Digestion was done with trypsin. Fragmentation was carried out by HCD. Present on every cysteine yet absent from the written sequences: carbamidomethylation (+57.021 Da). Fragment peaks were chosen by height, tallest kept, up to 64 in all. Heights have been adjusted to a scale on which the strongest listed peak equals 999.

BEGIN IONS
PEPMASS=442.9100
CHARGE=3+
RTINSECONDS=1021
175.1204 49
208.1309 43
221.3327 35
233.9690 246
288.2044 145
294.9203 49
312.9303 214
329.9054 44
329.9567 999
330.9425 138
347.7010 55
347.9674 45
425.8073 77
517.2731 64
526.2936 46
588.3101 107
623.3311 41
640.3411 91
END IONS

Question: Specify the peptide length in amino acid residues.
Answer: Peptide length = 12 residues.

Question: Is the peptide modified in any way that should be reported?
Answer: No, none.

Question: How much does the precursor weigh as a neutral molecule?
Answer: Take the m/z, subtract 1.00728, multiply what remains by 3, and you get 1325.708 Da.

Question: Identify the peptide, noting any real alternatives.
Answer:
- KPVNSNVANDIR [99%]

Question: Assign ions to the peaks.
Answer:
y(1) 175.1204
y(2) 288.2044
y(4) 517.2731
b(5) 526.2936
y(5) 588.3101
b(6) 640.3411